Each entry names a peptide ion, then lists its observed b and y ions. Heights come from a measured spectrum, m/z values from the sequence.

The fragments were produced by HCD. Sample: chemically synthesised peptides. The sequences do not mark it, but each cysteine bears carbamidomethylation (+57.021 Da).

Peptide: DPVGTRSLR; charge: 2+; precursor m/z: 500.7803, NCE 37
175.119 → 7 y1; 213.087 → 3 b2; 345.206 → 1 y6^2; 375.235 → 1 y3;
394.741 → 2 y7^2; 443.267 → 100 y8^2; 689.405 → 1 y6

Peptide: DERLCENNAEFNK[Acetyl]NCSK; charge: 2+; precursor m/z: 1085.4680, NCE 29
234.145 → 22 y2; 394.175 → 47 y3; 401.178 → 8 b3; 508.218 → 55 y4;
678.324 → 22 y5; 792.367 → 24 y6; 803.335 → 21 b6; 917.378 → 9 b7;
939.435 → 28 y7; 963.433 → 11 y15^2; 1027.955 → 100 y16^2; 1031.421 → 29 b8;
1102.458 → 24 b9; 1139.515 → 7 y9; 1231.501 → 46 b10; 1378.569 → 27 b11;
1492.612 → 20 b12; 1662.718 → 19 b13; 1776.761 → 8 b14

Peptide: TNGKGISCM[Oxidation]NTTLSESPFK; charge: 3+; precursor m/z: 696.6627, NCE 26
147.113 → 13 y1; 216.098 → 4 b2; 294.181 → 3 y2; 391.234 → 23 y3;
401.214 → 34 b4; 404.216 → 3 y7^2; 458.236 → 7 b5; 478.266 → 25 y4;
483.213 → 5 b9^2; 540.234 → 12 b10^2; 571.320 → 47 b6; 590.758 → 21 b11^2;
607.309 → 15 y5; 635.803 → 5 y11^2; 641.282 → 8 b12^2; 658.352 → 11 b7;
694.341 → 85 y6; 697.824 → 5 b13^2; 715.818 → 13 y12^2; 759.334 → 17 y13^2;
807.425 → 74 y7; 818.383 → 11 b8; 844.387 → 5 y15^2; 908.472 → 100 y8;
965.418 → 16 b9; 1009.520 → 29 y9; 1079.461 → 8 b10; 1123.563 → 21 y10;
1180.509 → 4 b11

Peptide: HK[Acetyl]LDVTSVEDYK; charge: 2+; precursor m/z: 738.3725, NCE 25
147.113 → 11 y1; 308.172 → 97 b2; 310.176 → 59 y2; 421.256 → 36 b3;
425.203 → 12 y3; 536.283 → 12 b4; 554.246 → 11 y4; 583.788 → 11 b10^2;
635.351 → 25 b5; 653.314 → 60 y5; 736.399 → 8 b6; 740.346 → 10 y6;
823.431 → 6 b7; 841.394 → 28 y7; 922.499 → 10 b8; 940.462 → 15 y8;
1051.542 → 12 b9; 1055.489 → 49 y9; 1166.569 → 64 b10; 1168.573 → 100 y10;
1329.632 → 13 b11

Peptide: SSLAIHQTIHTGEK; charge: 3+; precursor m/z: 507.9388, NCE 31
147.113 → 9 y1; 175.071 → 33 b2; 286.145 → 8 y5^2; 288.155 → 10 b3;
333.177 → 9 y3; 359.193 → 10 b4; 434.225 → 21 y4; 457.241 → 2 y8^2;
525.770 → 100 y9^2; 571.283 → 24 y5; 582.312 → 36 y10^2; 595.320 → 1 b11^2;
609.336 → 12 b6; 617.831 → 74 y11^2; 674.373 → 76 y12^2; 684.367 → 10 y6;
688.352 → 2 b13^2; 717.889 → 22 y13^2; 785.415 → 23 y7; 838.442 → 4 b8;
913.474 → 32 y8; 1050.533 → 17 y9

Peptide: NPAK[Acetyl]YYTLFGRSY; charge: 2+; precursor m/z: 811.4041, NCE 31
212.103 → 39 b2; 283.140 → 14 b3; 453.246 → 14 b4; 482.236 → 17 y4;
616.309 → 7 b5; 629.304 → 21 y5; 742.388 → 20 y6; 754.383 → 18 y12^2;
843.436 → 45 y7; 1006.499 → 57 y8; 1169.563 → 100 y9; 1339.668 → 67 y10;
1410.705 → 26 y11

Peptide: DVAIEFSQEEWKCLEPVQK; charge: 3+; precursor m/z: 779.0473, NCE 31
147.113 → 8 y1; 215.103 → 100 b2; 275.171 → 23 y2; 286.140 → 91 b3;
374.240 → 4 y3; 399.224 → 8 b4; 471.293 → 76 y4; 501.276 → 4 y8^2;
600.335 → 9 y5; 713.419 → 3 y6; 723.358 → 6 y11^2; 787.388 → 10 y12^2;
830.904 → 28 y13^2; 873.450 → 22 y7; 904.438 → 36 y14^2; 968.959 → 55 y15^2;
1001.545 → 17 y8; 1025.501 → 23 y16^2; 1061.020 → 22 y17^2; 1187.624 → 14 y9;
1316.667 → 9 y10; 1445.709 → 4 y11

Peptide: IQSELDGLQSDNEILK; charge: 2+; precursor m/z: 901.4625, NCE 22
147.113 → 25 y1; 242.150 → 100 b2; 260.197 → 33 y2; 329.182 → 17 b3;
373.281 → 17 y3; 458.225 → 33 b4; 571.309 → 25 b5; 616.366 → 17 y5;
686.336 → 42 b6; 731.393 → 17 y6; 743.357 → 17 b7; 780.891 → 42 y14^2;
818.425 → 75 y7; 844.921 → 25 y15^2; 856.441 → 33 b8; 946.484 → 83 y8;
984.500 → 25 b9; 1059.568 → 17 y9; 1116.589 → 58 y10; 1231.616 → 58 y11;
1344.701 → 33 y12; 1473.743 → 17 y13; 1542.728 → 8 b14; 1560.775 → 67 y14;
1655.812 → 8 b15

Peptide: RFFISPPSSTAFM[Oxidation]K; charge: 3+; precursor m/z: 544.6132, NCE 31
147.113 → 5 y1; 294.148 → 6 y2; 304.177 → 1 b2; 326.184 → 4 b5^2;
374.711 → 3 b6^2; 441.217 → 9 y3; 442.713 → 12 y8^2; 451.245 → 24 b3;
491.239 → 46 y9^2; 512.254 → 6 y4; 564.329 → 29 b4; 613.301 → 6 y5;
651.361 → 100 b5; 700.333 → 8 y6; 787.365 → 14 y7; 884.418 → 37 y8;
932.499 → 1 b8; 981.471 → 4 y9

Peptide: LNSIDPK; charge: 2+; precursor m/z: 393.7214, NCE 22
147.113 → 7 y1; 228.134 → 31 b2; 244.166 → 100 y2; 315.166 → 7 b3;
359.193 → 6 y3; 472.277 → 8 y4; 543.277 → 14 b5; 559.309 → 49 y5;
673.352 → 33 y6

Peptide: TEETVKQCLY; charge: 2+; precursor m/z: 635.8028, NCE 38
182.081 → 29 y1; 231.098 → 100 b2; 295.165 → 8 y2; 360.140 → 17 b3;
455.196 → 3 y3; 461.188 → 9 b4; 560.256 → 3 b5; 583.254 → 2 y4;
711.349 → 7 y5; 810.418 → 1 y6; 816.410 → 3 b7; 976.440 → 1 b8

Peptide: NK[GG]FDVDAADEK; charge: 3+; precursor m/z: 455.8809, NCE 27
147.113 → 23 y1; 276.155 → 37 y2; 310.145 → 8 b4^2; 357.188 → 37 b2;
391.182 → 28 y3; 462.219 → 53 y4; 504.257 → 7 b3; 533.257 → 73 y5;
619.283 → 49 b4; 648.284 → 100 y6; 718.352 → 15 b5; 747.352 → 21 y7;
833.379 → 14 b6; 862.379 → 10 y8; 904.416 → 6 b7; 1009.447 → 5 y9

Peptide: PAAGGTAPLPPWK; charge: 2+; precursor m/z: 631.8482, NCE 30
147.113 → 19 y1; 169.097 → 60 b2; 240.134 → 28 b3; 297.156 → 13 b4;
333.192 → 5 y2; 354.177 → 4 b5; 430.245 → 10 y3; 455.225 → 6 b6;
526.262 → 17 b7; 527.298 → 100 y4; 583.322 → 6 y12^2; 640.382 → 3 y5;
736.399 → 21 b9; 737.434 → 38 y6; 808.472 → 20 y7; 833.452 → 7 b10;
909.519 → 11 y8; 966.541 → 12 y9; 1023.562 → 34 y10; 1094.599 → 64 y11;
1165.636 → 31 y12

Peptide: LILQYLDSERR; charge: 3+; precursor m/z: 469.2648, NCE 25
227.175 → 9 b2; 274.151 → 1 y4^2; 331.220 → 2 y2; 388.206 → 1 y6^2;
469.738 → 7 y7^2; 533.767 → 12 y8^2; 547.295 → 1 y4; 590.309 → 100 y9^2;
646.852 → 13 y10^2